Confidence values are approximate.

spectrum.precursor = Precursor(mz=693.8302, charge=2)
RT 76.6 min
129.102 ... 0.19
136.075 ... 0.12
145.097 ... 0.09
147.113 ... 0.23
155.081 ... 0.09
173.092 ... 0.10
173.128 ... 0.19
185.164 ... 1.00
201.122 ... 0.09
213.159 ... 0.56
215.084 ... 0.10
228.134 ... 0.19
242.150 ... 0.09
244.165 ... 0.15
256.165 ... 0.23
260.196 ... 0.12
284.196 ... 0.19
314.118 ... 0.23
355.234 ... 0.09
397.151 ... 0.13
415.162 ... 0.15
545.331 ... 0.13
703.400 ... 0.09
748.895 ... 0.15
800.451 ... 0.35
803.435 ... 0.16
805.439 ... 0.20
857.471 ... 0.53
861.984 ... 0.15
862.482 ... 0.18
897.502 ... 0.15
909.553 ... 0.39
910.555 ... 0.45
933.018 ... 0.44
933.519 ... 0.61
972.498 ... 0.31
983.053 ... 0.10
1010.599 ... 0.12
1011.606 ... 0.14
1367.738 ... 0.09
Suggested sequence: C[Pyro-carbamidomethyl]VATDGPGTGEVLK, 0.70
Precursor neutral mass: 1385.646 Da
Peak labels: y1-H2O 129.102; y1 147.113; a2 215.084; y2 260.196; b3 314.118; b4-H2O 397.151; b4 415.162; y5 545.331; y7 703.400; y8 800.451; y9 857.471; y10 972.498

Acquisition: Digestion: trypsin. Instrument used: Orbitrap Exploris 480. Fragmentation used: HCD.